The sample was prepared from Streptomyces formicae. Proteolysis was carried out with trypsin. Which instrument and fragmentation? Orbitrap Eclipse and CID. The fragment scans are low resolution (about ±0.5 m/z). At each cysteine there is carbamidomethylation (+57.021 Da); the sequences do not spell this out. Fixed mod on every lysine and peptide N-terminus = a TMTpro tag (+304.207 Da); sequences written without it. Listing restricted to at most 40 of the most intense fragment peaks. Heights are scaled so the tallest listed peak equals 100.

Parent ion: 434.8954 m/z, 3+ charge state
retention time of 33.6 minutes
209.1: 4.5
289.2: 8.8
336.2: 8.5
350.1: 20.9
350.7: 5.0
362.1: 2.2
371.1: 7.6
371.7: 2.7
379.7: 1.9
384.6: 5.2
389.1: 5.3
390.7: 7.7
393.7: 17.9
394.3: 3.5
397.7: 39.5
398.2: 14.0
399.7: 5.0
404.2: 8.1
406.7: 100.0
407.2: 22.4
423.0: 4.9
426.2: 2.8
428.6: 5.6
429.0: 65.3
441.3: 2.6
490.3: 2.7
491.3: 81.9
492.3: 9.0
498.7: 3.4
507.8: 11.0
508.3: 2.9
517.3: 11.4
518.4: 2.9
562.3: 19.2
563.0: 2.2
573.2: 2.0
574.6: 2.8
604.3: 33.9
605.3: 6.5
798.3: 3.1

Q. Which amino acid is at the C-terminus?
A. Arginine, symbol R.

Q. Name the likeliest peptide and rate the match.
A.
1) ADAHSLDGGR	confident

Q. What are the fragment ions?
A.
| m/z | ion |
|---|---|
| 406.7 | y(8)^2 |
| 491.3 | b(2) |
| 429.0 | parent-H2O^3 |
| 397.7 | y(8)-H2O^2 |
| 604.3 | y(6) |
| 350.1 | b(4)^2 |
| 562.3 | b(3) |
| 393.7 | b(5)^2 |
| 517.3 | y(5) |
| 507.8 | b(7)^2 |
| 492.3 | b(2) iso1 |
| 289.2 | y(3) |
| 404.2 | y(4) |
| 371.1 | y(7)^2 |
| 605.3 | y(6) iso1 |
| 498.7 | b(7)-H2O^2 |
| 518.4 | y(5) iso1 |
| 441.3 | b(6)-H2O^2 |

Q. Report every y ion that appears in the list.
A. y3, y4, y5, y6, y7 and y8.

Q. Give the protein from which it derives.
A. exo-alpha-sialidase (KY5_2262c, A0A291Q664), residues 243 to 252.

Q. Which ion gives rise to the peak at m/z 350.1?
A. m/z 350.1 is labelled b(4)^2, which refers to the first 4 residues (ADAH), charge 2+.